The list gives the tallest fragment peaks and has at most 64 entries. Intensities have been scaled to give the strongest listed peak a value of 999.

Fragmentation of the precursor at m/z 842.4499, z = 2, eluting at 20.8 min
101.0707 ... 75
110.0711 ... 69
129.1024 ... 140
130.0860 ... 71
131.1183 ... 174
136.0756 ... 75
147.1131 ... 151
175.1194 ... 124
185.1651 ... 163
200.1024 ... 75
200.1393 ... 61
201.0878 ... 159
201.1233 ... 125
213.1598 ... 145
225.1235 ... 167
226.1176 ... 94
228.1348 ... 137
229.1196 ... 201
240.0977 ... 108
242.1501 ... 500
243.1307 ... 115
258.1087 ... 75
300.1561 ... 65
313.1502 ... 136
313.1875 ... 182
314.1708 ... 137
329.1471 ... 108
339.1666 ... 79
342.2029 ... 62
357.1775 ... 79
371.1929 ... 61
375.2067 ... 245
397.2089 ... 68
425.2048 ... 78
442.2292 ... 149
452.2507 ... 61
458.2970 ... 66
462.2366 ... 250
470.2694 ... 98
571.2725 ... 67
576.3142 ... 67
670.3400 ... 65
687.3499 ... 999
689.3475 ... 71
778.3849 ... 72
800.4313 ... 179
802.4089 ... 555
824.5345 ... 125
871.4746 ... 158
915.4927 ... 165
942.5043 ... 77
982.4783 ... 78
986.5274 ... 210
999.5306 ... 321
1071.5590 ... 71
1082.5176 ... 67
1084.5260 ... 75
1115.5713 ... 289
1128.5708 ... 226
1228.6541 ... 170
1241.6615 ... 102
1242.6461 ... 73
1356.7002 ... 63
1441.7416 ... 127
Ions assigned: [(175.1194, "y1+ +R"), (576.3142, "y5+"), (802.4089, "y7+ +PE"), (915.4927, "y8+ +L"), (986.5274, "y9+ +A"), (1115.5713, "y10+ +E"), (1228.6541, "y11+ +L"), (1356.7002, "y12+ +Q"), (229.1196, "b2+ +VE"), (687.3499, "y6-H2O+"), (670.3400, "y12-NH3++"), (201.1233, "a2+"), (314.1708, "internal LEA"), (339.1666, "internal EVQ-H2O"), (357.1775, "internal EVQ"), (371.1929, "internal QLE"), (101.0707, "imm Q")]
What it could be:
#1 VEVQLEALPEQSSVR (99%)
PTMs: none
Elemental formula: C72H122N20O26
Matched intensity: 37%
Precursor neutral mass: 1682.885 Da
Probably mixed in: LQAELEGAALPQSPMK (2+, m/z 841.94): y1+ 147.1131, b2+ 242.1501, b3+ 313.1875, y3+ 375.2067, b4+ 442.2292, y4+ 462.2366, y7+ 800.4313, y8+ 871.4746, y9+ 942.5043, y10+ 999.5306, y11+ 1128.5708, y12+ 1241.6615, y14+ 1441.7416

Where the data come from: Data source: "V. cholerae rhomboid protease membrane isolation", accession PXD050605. Sample organism: Vibrio cholerae O1 biovar El Tor str. N16961. The proteins underwent trypsin digestion. The instrument used was Orbitrap Fusion Lumos.